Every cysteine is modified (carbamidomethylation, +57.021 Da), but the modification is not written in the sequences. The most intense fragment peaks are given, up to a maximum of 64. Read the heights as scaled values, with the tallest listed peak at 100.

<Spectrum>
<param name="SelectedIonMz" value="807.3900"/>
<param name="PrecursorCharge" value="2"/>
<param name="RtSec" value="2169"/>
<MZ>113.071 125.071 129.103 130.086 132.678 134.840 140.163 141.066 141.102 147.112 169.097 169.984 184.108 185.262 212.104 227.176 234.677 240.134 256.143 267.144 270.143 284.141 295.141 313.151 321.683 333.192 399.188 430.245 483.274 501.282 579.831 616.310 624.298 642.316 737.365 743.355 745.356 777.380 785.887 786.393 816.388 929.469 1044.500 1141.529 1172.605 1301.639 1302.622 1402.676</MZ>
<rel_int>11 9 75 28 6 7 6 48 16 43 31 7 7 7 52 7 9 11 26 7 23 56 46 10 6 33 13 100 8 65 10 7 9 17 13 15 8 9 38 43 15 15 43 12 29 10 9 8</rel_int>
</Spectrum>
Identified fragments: 430.245 y(3) | 129.103 y(1)-H2O | 501.282 y(4) | 284.141 internal-PW | 212.104 b(2) | 141.066 b(1) | 295.141 b(3)-H2O | 147.112 y(1) | 1044.500 y(9) | 333.192 y(2) | 169.097 internal-AP | 1172.605 y(10) | 130.086 y(1)-NH3 | 256.143 internal-PW-CO | 642.316 y(11)-H2O 2+ | 141.102 internal-AP-CO | 816.388 y(7) | 929.469 y(8) | 737.365 y(13) 2+ | 113.071 a(1) | 313.151 b(3) | 1301.639 y(11) | 1402.676 y(12) | 745.356 y(6) | 483.274 y(4)-H2O | 616.310 y(5) | 184.108 a(2)
Sequence: (carb)-PATEKDLAEDAPWK - 0.90
Modifications: carbamylation on the N-terminus
Monoisotopic mass: 1612.7733 Da
Precursor mass error: -4.9 ppm
Protein's organism: Homo sapiens
Observed mass: 1612.765 Da
Stretches of unproven order: none

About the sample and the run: The analysed material came from Homo sapiens. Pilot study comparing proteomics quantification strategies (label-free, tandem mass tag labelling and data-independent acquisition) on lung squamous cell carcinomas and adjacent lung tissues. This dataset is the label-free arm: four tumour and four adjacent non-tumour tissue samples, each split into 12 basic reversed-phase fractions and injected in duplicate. Sample details: material: lung tissue; clinical group: adjacent non-tumor lung; method: label-free LC-MS/MS, Q Exactive, basic reversed-phase fractionation; fraction: bRPLC fraction 04. These are HCD spectra.